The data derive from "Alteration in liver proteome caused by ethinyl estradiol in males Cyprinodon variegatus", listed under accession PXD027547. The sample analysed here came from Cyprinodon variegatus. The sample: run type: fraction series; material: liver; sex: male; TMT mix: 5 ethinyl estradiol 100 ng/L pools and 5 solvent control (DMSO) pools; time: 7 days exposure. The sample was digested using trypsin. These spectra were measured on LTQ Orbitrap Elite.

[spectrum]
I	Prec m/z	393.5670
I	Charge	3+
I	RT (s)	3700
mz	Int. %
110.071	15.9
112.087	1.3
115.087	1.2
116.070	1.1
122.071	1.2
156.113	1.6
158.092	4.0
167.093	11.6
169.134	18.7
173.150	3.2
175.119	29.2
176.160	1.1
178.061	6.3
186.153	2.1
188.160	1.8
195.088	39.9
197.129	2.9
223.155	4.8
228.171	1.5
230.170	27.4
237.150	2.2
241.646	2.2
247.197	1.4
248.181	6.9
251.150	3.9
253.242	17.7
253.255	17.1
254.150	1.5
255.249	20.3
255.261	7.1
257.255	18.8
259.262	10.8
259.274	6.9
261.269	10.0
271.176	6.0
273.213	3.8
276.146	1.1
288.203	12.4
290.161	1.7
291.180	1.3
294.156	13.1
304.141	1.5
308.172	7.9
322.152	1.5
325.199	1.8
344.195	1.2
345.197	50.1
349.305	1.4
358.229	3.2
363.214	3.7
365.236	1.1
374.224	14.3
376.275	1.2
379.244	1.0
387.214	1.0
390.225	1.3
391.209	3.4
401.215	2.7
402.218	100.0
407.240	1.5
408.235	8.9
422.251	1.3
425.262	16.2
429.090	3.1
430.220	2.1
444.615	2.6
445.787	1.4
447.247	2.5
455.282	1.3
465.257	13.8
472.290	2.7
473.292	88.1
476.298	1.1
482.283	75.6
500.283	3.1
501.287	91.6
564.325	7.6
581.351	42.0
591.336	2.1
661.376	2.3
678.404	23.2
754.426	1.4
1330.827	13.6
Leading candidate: (tmt)-N(deam)GVPVGHLR (firm, 99%)
Modifications: a TMT 6/10/11-plex tag on the N-terminus and deamidation on N1
Matched intensity: 78%
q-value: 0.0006
Observed mass: 1177.679 Da
Order not shown by the fragments: none
Peak assignments: [(110.071, "H immonium"), (112.087, "R-NH3 immonium"), (158.092, "y1-NH3"), (167.093, "internal GH-CO"), (169.134, "internal VP-CO"), (175.119, "y1"), (195.088, "internal GH"), (197.129, "internal VP"), (223.155, "internal HL-CO"), (230.170, "tag ion"), (241.646, "y4²⁺"), (251.150, "internal HL"), (254.150, "internal GVP"), (271.176, "y2-NH3"), (288.203, "y2"), (291.180, "y5²⁺"), (294.156, "internal VGH"), (308.172, "internal GHL"), (345.197, "b1"), (374.224, "a2"), (391.209, "internal PVGH"), (402.218, "b2"), (407.240, "internal VGHL"), (408.235, "y3-NH3"), (425.262, "y3"), (465.257, "y4-NH3"), (473.292, "a3"), (482.283, "y4"), (501.287, "b3"), (564.325, "y5-NH3"), (581.351, "y5"), (661.376, "y6-NH3"), (678.404, "y6"), (754.426, "b6")]